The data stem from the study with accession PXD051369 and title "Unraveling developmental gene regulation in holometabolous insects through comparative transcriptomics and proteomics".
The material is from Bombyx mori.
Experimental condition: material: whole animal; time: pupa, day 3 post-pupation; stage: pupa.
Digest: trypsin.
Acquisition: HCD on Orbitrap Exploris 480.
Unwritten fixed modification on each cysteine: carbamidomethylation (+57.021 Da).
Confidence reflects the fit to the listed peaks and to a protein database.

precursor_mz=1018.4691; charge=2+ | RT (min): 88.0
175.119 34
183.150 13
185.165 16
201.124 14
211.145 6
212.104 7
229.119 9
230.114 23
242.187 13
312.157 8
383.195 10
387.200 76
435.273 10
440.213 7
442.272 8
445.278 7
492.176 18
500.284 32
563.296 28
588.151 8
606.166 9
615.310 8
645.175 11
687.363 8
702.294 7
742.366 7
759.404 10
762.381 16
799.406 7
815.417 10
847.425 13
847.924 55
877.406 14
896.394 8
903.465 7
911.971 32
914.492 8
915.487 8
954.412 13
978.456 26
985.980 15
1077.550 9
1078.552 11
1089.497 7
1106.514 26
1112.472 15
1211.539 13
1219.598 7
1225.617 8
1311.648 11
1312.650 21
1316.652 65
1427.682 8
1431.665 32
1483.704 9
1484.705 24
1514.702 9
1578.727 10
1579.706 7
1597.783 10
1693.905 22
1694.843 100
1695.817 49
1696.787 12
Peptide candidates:
- EVTQM[Oxidation]DPIQTDFDIPDR, probability 0.99
Chemical formula: C86H134N22O33S | Calculated monoisotopic mass: 2034.9204 Da | Precursor mass error: +1.6 ppm | Share of listed intensity explained: 33% | Neutral mass: 2034.924 Da
Fragment ions: y3 (387.20); y11 (1316.65); y1 (175.12); y4 (500.28); y8 (978.46); y9 (1106.51); TQM[Oxidation]D internal (492.18); y6 (762.38); a2 (201.12); y7 (877.41); y13 (1578.73); b2 (229.12); y5 (615.31); b3-H2O (312.16); b4-H2O (440.21); y10 (1219.60); y9-NH3 (1089.50)